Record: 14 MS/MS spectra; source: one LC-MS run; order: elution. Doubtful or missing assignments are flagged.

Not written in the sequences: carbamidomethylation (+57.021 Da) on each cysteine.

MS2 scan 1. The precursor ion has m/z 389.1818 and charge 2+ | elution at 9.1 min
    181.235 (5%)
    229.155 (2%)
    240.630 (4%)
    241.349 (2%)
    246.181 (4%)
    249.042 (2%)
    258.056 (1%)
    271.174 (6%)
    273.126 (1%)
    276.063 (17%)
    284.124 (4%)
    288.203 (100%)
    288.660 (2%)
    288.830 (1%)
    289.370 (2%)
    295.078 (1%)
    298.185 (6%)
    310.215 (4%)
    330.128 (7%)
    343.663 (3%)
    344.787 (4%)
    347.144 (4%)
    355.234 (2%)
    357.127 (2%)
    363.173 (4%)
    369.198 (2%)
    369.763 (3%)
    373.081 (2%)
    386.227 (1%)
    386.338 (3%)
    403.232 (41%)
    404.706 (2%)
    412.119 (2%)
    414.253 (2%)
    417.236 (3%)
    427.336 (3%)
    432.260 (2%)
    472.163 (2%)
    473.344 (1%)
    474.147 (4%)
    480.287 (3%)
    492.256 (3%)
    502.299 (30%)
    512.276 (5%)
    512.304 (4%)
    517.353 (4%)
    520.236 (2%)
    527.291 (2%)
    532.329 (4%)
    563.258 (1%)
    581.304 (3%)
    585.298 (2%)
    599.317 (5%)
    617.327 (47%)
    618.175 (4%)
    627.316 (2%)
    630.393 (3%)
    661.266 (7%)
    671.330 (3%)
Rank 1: DCAQGVK (possible)
Peak labels: 229.16 is y2-NH3, 246.18 is y2, 258.06 is b2-H2O, 276.06 is b2, 502.30 is y5

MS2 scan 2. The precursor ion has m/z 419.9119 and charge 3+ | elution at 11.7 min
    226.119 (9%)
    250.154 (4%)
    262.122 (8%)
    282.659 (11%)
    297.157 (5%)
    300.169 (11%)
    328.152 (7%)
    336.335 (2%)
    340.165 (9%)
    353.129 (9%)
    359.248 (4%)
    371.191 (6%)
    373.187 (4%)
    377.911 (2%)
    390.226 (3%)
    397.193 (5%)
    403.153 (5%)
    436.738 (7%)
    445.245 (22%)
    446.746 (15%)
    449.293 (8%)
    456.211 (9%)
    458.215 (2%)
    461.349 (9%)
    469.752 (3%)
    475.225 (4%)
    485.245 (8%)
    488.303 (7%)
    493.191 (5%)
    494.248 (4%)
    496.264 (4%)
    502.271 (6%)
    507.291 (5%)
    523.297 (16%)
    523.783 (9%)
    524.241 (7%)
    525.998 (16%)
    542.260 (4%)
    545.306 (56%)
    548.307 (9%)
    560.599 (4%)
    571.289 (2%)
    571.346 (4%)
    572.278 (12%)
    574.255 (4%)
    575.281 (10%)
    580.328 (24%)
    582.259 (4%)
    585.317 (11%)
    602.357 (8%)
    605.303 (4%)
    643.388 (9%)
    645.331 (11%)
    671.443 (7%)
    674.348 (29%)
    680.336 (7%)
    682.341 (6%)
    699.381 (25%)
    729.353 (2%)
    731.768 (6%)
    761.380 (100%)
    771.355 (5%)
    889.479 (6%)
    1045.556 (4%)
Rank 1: VIGVKSEGEIAR (probable)
Chemical formula: C54H96N16O18 | Theoretical neutral mass: 1256.7089 Da | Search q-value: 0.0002
Peak labels: 371.19 is int GEIA, 445.25 is y8++, 545.31 is y5, 674.35 is y6, 761.38 is y7, 889.48 is y8, 1045.56 is y10

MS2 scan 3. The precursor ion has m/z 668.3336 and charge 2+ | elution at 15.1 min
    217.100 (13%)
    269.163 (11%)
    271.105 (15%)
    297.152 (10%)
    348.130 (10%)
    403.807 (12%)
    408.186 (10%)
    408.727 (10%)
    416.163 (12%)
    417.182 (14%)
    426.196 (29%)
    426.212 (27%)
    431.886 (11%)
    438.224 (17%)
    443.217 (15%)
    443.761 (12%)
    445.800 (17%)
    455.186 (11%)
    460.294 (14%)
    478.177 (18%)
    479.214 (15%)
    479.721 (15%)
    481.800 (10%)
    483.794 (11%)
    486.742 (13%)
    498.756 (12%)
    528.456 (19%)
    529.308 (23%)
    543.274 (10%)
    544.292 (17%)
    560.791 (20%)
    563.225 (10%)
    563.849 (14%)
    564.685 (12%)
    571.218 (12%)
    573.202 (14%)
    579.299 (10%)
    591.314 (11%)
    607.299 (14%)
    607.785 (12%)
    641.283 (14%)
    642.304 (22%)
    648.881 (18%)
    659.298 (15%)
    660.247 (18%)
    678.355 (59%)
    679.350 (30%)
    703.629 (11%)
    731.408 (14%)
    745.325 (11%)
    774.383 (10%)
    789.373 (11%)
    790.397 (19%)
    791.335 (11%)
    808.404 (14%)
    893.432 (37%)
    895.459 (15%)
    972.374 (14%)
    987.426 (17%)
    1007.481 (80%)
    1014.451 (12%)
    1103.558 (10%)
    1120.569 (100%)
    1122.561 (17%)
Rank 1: SQLNSQSMEIAK (probable)
Chemical formula: C54H94N16O21S | Theoretical neutral mass: 1334.6500 Da | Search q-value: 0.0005
Peak labels: 426.20 is b4-NH3, 438.22 is y8-H2O++, 443.22 is b4, 560.79 is y10++, 591.31 is y5, 641.28 is b6-NH3, 678.36 is y6, 789.37 is y7-NH3, 893.43 is y8, 987.43 is b9-H2O, 1007.48 is y9, 1103.56 is y10-NH3, 1120.57 is y10

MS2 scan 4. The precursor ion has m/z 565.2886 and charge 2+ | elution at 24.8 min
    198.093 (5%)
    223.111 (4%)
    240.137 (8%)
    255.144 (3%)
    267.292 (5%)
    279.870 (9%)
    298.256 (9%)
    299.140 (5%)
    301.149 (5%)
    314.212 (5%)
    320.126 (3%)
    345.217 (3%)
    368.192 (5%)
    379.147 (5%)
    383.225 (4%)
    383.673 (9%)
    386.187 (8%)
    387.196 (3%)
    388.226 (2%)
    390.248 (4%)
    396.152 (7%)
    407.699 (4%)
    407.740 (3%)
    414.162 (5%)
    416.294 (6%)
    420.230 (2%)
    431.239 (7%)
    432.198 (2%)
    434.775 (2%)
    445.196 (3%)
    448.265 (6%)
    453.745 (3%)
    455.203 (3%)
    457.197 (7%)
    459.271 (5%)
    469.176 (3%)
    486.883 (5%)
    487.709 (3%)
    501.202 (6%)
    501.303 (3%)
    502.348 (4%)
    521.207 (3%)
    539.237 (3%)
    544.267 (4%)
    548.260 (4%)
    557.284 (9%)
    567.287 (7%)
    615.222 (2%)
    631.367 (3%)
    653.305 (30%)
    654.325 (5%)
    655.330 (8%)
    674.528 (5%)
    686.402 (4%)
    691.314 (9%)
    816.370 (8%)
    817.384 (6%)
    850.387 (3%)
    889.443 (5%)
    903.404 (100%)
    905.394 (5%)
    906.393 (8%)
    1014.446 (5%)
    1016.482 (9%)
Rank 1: LISYSYMPR (confident)
Chemical formula: C52H80N12O14S | Theoretical neutral mass: 1128.5638 Da | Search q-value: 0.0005
Peak labels: 255.14 is y2-NH3, 314.21 is b3, 386.19 is y3-NH3, 653.31 is y5, 816.37 is y6, 903.40 is y7, 1016.48 is y8

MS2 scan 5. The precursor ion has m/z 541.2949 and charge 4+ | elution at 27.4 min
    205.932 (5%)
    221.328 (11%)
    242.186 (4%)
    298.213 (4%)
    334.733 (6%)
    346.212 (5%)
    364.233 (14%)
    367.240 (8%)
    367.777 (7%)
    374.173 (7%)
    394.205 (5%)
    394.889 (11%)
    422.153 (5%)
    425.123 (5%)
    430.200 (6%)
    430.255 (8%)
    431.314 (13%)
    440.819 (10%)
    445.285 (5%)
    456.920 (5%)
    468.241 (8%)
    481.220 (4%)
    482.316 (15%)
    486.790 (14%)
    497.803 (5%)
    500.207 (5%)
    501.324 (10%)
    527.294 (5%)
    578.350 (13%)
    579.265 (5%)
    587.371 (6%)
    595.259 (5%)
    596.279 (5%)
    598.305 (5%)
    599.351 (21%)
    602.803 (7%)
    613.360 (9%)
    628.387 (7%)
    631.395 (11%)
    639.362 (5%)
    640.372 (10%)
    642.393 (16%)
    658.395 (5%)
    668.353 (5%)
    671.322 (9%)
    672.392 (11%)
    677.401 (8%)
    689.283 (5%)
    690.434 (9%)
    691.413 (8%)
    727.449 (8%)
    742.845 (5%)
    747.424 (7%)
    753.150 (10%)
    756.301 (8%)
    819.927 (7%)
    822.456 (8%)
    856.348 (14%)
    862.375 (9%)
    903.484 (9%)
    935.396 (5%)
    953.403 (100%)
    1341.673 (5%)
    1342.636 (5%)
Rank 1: IQPGKVVVFIKPTCPYCR (probable)
Chemical formula: C99H160N26O24S2 | Theoretical neutral mass: 2161.1540 Da | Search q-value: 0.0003
Peak labels: 298.21 is int VVV, 346.21 is int VVF, 595.26 is y4, 671.32 is y10++, 819.93 is y13++, 856.35 is y6, 903.48 is y15-H2O++, 935.40 is y7-H2O, 953.40 is y7

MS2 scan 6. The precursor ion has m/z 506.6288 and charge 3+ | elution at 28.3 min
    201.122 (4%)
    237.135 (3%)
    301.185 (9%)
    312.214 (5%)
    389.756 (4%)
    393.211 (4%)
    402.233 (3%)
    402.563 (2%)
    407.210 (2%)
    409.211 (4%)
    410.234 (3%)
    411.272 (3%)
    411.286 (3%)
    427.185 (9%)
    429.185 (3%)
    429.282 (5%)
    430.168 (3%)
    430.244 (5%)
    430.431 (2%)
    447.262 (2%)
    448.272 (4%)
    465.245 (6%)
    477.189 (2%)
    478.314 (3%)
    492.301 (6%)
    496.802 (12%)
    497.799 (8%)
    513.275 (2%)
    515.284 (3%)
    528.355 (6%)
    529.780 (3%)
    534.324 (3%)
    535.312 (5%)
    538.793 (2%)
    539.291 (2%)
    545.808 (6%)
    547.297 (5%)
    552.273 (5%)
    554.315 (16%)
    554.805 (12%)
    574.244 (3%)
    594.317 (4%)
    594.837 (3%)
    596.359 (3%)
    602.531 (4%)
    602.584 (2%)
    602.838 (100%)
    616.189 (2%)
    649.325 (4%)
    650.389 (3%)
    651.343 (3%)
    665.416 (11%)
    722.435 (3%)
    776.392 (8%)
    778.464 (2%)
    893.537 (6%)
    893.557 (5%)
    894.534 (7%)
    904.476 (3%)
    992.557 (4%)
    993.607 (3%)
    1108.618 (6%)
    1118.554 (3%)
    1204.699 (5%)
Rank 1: LSIPDVDLHVKGPK (confident)
Chemical formula: C69H116N18O20 | Theoretical neutral mass: 1516.8613 Da | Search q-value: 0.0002
Peak labels: 201.12 is b2, 237.14 is int HV, 301.19 is y3, 389.76 is y7++, 402.23 is y11+++, 411.27 is y4-H2O, 427.19 is int PDVD, 429.28 is y4, 447.26 is y8++, 465.25 is int VDLH, 478.31 is int LHVK, 496.80 is y9++, 528.36 is y5, 545.81 is y10-NH3++, 554.32 is y10++, 594.32 is y11-NH3++, 602.84 is y11++, 650.39 is y12-H2O++, 665.42 is y6, 893.54 is y8, 1204.70 is y11

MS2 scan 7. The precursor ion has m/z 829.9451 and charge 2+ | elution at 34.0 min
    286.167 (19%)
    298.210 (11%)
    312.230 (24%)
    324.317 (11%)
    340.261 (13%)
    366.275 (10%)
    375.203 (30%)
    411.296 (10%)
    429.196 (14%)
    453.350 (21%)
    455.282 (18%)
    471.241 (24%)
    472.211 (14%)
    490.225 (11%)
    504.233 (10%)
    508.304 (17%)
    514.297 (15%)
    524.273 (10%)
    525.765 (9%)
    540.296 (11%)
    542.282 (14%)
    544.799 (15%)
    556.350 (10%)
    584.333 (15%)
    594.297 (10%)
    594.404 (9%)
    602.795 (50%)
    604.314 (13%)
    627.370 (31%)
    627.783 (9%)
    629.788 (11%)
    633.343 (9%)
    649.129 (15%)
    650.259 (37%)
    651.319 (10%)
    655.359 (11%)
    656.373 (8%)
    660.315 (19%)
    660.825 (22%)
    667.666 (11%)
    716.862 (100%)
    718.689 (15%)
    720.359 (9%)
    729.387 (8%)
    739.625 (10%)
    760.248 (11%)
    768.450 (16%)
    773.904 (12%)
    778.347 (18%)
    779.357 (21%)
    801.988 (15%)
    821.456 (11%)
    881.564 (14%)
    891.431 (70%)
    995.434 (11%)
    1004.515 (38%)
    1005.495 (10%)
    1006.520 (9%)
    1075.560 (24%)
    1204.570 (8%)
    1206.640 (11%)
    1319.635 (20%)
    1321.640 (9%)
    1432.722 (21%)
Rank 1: LLLDEAILKCDAER (confident)
Chemical formula: C71H123N19O24S | Theoretical neutral mass: 1657.8709 Da | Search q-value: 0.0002
Peak labels: 298.21 is int AIL, 340.26 is b3, 375.20 is y3, 429.20 is int LDEA, 455.28 is b4, 471.24 is int LLDE, 472.21 is y4-H2O, 490.23 is y4, 584.33 is b5, 594.30 is y10-NH3++, 602.80 is y10++, 627.37 is a6, 650.26 is y5, 651.32 is y11-H2O++, 655.36 is b6, 660.32 is y11++, 716.86 is y12++, 768.45 is b7, 778.35 is y6, 891.43 is y7, 1004.52 is y8, 1075.56 is y9, 1319.64 is y11, 1432.72 is y12

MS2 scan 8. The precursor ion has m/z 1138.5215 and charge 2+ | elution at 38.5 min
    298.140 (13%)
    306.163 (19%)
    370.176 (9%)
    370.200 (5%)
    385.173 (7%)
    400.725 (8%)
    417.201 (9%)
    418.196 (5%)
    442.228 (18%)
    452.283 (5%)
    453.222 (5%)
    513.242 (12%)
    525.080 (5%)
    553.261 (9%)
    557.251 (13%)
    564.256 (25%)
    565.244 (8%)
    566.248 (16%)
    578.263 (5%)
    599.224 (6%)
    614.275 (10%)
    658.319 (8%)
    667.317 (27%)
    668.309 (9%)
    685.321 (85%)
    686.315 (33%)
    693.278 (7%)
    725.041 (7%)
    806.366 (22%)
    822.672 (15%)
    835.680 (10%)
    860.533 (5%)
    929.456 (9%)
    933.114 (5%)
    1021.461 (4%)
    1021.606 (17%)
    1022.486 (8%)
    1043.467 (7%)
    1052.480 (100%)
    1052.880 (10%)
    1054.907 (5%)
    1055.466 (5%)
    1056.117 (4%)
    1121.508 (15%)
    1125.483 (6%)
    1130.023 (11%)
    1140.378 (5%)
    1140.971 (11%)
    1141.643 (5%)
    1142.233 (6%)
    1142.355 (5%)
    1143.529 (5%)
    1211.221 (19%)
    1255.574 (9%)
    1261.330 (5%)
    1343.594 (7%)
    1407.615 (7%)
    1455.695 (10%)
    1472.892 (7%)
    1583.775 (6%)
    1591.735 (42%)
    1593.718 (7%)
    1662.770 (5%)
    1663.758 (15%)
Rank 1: TAPEASGAPSSDAISQLEEEMR (probable)
Chemical formula: C92H150N26O39S | Theoretical neutral mass: 2275.0274 Da | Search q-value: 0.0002 | Taxon: Ovis aries
Peak labels: 298.14 is int APE, 306.16 is y2, 385.17 is int PEAS, 557.25 is b6, 614.28 is b7, 667.32 is b8-H2O, 685.32 is b8, 693.28 is y5, 806.37 is y6, 1021.46 is y8, 1043.47 is y20-H2O++, 1052.48 is y20++, 1130.02 is prec-NH3++, 1255.57 is b14, 1407.62 is y12, 1583.78 is b17, 1591.74 is y14, 1662.77 is y15

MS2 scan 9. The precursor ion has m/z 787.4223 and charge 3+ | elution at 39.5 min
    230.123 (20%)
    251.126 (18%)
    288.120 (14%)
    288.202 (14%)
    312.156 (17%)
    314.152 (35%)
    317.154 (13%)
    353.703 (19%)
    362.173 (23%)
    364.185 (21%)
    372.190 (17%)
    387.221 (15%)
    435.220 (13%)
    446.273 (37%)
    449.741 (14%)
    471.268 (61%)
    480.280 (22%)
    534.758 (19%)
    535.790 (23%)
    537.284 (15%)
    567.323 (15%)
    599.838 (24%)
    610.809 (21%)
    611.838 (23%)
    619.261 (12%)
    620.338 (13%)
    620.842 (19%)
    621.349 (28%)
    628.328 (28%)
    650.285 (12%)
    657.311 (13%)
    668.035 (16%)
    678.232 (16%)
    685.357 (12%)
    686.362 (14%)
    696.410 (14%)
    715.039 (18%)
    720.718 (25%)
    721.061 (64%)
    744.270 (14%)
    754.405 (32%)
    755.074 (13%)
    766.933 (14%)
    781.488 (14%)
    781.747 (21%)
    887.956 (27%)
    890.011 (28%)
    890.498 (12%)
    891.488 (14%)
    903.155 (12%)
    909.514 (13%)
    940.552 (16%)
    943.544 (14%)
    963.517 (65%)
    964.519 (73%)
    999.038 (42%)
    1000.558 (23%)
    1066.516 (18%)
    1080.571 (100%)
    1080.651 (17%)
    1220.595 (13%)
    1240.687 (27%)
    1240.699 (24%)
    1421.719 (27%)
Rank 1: TVYAFSARPLAGGEPFHLASLR (probable)
Chemical formula: C109H166N30O29 | Theoretical neutral mass: 2359.2437 Da | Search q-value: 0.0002 | Taxon: Ovis aries
Peak labels: 288.20 is y2, 364.19 is b3, 435.22 is b4, 446.27 is y4, 696.41 is y6, 720.72 is y20+++, 781.75 is prec-NH3+++, 963.52 is y18++, 999.04 is y19++, 1080.57 is y20++

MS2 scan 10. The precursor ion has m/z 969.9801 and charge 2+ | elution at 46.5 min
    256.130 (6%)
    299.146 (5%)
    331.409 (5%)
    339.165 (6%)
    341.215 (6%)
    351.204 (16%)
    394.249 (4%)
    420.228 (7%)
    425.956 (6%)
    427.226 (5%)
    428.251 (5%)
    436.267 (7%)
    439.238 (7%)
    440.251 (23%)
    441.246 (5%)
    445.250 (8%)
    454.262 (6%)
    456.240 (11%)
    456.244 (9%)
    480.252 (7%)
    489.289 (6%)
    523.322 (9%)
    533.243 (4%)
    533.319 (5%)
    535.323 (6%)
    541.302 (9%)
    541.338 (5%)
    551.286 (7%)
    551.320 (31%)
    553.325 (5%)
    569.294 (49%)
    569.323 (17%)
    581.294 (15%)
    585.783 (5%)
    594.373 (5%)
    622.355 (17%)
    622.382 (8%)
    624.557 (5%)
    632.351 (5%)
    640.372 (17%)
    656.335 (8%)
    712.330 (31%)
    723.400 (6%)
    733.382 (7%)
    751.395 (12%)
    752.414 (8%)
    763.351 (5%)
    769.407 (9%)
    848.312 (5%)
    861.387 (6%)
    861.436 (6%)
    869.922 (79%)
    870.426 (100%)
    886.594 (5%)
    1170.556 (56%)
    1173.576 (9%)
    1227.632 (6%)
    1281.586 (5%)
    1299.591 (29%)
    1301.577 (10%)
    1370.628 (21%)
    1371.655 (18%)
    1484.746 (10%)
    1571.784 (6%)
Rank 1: SLPASLAEPDFVMTDFAK (probable)
Chemical formula: C88H135N19O28S | Theoretical neutral mass: 1937.9445 Da | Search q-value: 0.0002
Peak labels: 256.13 is int PAS, 351.20 is b4-H2O, 428.25 is a5, 440.25 is int PASLA, 456.24 is b5, 480.25 is y4, 541.34 is a6, 551.32 is b6-H2O, 569.29 is int PASLAE, 569.32 is b6, 581.29 is y5, 585.78 is y10++, 622.36 is b7-H2O, 640.37 is b7, 712.33 is y6, 751.40 is b8-H2O, 769.41 is b8, 869.92 is y16++, 870.43 is y16++ M+1, 1170.56 is y10, 1227.63 is b12, 1281.59 is y11-H2O, 1299.59 is y11, 1370.63 is y12

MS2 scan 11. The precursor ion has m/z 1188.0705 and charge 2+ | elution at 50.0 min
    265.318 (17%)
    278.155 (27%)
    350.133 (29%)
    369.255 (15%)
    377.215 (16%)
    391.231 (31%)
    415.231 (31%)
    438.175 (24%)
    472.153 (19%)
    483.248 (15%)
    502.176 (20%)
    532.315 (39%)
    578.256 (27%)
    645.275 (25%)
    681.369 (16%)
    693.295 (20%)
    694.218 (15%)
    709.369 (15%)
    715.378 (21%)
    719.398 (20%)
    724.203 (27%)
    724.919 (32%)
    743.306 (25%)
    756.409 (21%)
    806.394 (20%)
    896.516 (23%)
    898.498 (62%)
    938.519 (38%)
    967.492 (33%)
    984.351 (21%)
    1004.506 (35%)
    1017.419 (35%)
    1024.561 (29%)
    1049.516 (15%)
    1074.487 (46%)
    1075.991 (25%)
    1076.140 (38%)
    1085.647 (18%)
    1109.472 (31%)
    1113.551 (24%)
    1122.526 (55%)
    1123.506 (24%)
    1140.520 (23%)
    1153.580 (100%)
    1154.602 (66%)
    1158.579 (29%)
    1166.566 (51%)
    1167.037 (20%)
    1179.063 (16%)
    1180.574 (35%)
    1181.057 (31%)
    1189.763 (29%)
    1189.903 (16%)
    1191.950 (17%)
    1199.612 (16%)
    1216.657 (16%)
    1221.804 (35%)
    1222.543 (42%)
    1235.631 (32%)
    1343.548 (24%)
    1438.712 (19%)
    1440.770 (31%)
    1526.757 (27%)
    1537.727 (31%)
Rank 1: LIAAYCNMGDIEGASTILGFMK (probable)
Chemical formula: C104H167N25O32S3 | Theoretical neutral mass: 2374.1371 Da | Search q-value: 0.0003
Peak labels: 278.16 is y2, 369.26 is b4, 532.32 is b5, 806.39 is b7, 1024.56 is y10, 1109.47 is b10, 1122.53 is y21-H2O++, 1153.58 is y11, 1179.06 is prec-H2O++, 1222.54 is b11, 1438.71 is y14

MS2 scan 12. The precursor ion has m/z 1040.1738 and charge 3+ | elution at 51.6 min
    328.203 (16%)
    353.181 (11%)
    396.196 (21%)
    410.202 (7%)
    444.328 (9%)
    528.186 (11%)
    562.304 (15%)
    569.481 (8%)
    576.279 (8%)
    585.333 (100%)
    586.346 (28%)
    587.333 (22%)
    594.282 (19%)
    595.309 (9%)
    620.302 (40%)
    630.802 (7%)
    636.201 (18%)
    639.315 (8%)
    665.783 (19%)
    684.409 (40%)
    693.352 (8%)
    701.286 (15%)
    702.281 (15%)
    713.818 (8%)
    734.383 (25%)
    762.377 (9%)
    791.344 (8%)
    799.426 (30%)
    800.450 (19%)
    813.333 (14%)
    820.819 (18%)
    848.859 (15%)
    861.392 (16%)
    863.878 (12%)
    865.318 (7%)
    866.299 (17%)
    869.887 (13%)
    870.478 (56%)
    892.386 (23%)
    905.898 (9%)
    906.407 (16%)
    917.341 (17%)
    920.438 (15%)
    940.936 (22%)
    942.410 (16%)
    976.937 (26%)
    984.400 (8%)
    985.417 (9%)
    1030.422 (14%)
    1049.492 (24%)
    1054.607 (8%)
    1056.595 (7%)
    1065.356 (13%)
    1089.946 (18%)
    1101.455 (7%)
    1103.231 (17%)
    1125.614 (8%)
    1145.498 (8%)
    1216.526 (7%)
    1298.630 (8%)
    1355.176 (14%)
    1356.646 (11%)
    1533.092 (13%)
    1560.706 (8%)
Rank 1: [Acetyl]-AAPAGPPAEAAGTECSEEALAAALADVPELAR (probable)
Chemical formula: C132H212N36O49S | Theoretical neutral mass: 3117.4925 Da | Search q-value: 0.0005
Peak labels: 353.18 is b4, 410.20 is b5, 585.33 is y5, 684.41 is y6, 799.43 is y7, 870.48 is y8, 1049.49 is y20-H2O++, 1054.61 is y10, 1125.61 is y11, 1355.18 is y27++

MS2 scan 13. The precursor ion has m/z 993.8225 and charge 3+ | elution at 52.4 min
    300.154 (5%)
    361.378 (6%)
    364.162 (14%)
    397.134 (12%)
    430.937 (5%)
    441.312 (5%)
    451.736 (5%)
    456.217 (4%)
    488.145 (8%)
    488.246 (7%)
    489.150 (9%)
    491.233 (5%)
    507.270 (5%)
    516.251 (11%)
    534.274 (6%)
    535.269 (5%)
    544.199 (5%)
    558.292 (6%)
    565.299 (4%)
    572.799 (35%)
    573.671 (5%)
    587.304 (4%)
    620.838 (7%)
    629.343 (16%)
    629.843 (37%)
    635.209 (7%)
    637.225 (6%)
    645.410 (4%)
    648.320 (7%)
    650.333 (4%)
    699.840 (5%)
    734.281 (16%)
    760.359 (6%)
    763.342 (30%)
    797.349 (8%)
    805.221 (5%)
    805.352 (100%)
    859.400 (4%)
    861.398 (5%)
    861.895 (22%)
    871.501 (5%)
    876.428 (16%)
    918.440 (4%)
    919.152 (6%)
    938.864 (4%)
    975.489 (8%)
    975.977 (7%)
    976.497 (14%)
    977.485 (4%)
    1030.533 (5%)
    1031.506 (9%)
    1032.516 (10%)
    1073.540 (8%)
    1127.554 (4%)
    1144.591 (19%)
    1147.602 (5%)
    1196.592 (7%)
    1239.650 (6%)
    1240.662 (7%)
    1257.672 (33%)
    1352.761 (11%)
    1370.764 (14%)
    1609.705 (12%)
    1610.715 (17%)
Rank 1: LADSSPFALELLIPDDCFVLDNGLCGK (probable)
Chemical formula: C132H207N31O43S2 | Theoretical neutral mass: 2978.4405 Da | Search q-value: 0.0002
Peak labels: 300.15 is b3, 364.16 is y3, 456.22 is b5-H2O, 488.15 is int PDDC, 488.25 is y9++, 534.27 is y5, 558.29 is int PFALE, 648.32 is y6, 734.28 is int PDDCFV, 763.34 is y7, 805.35 is y14++, 859.40 is y8-NH3, 861.90 is y15++, 876.43 is y8, 918.44 is y16++, 975.49 is y9, 1031.51 is b10, 1032.52 is b10 M+1, 1144.59 is b11, 1196.59 is y21-NH3++, 1239.65 is b12-H2O, 1240.66 is b12-H2O M+1, 1257.67 is b12, 1352.76 is b13-H2O, 1370.76 is b13, 1609.71 is y14, 1610.72 is y14 M+1

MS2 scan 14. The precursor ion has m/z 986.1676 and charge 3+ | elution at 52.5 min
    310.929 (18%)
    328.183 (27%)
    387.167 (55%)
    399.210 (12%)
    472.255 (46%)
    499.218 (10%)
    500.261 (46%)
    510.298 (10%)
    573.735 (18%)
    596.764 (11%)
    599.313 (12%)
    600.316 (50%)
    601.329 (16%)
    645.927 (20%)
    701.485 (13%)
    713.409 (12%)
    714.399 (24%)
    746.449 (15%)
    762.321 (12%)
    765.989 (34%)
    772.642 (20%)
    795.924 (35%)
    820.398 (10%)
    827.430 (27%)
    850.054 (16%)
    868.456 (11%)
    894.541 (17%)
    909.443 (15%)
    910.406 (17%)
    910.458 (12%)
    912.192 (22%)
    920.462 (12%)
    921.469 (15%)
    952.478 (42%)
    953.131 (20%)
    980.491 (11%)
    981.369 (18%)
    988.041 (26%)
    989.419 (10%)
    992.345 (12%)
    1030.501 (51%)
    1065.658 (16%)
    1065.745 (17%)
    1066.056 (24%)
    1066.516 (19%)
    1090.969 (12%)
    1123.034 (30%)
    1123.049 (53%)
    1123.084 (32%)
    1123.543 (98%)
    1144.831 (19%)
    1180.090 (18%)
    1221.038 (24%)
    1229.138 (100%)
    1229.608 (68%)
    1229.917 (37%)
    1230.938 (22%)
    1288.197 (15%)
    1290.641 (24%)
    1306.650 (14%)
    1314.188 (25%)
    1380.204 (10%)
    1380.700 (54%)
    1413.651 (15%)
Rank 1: TPMGIVLDALEQQEETITKFSDYISK (probable)
Chemical formula: C131H210N30O45S | Theoretical neutral mass: 2955.4787 Da | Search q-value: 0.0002
Peak labels: 387.17 is b4, 399.21 is int PMGI, 500.26 is b5, 510.30 is y4, 599.31 is b6, 601.33 is y10++, 827.43 is b8, 980.49 is prec-NH3+++, 1123.05 is y19++, 1123.08 is b20++, 1123.54 is y19++ M+1, 1229.14 is y21++, 1314.19 is y23++

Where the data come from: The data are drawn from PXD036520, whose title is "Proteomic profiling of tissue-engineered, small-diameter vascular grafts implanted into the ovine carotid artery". Taxon: Ovis aries. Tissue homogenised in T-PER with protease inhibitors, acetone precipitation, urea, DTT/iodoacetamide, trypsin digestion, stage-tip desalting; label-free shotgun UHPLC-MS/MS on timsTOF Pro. Enzyme: trypsin. Tandem mass spectra were obtained on timsTOF Pro.